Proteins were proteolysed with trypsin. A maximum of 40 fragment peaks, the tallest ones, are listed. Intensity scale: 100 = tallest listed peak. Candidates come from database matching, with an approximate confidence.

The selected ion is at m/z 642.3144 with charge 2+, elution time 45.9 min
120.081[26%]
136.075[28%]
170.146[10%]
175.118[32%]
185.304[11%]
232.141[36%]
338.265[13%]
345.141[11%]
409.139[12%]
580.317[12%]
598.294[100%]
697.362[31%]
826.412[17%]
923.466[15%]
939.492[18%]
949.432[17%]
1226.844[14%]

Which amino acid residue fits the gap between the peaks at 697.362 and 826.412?
Gap 129.050: glutamate (E), residue mass 129.043.

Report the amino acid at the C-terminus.
Arginine (R)

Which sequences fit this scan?
1. QSELEVPGPDGR (99%)

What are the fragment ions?
175.12 (y1); 232.14 (y2); 345.14 (b3); 598.29 (y6); 697.36 (y7); 826.41 (y8); 939.49 (y9)

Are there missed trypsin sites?
None present.

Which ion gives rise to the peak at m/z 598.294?
The peak at m/z 598.294 belongs to y6, i.e. the last 6 residues (PGPDGR), charge 1+.

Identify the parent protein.
Uncharacterized protein (PTSG_00792, F2TXH6, Salpingoeca rosetta), residues 426 to 437; the same sequence is also encoded elsewhere (other genes: 1).

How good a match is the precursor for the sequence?
The mass error is -0.9 ppm, as the calculated m/z is 642.3149.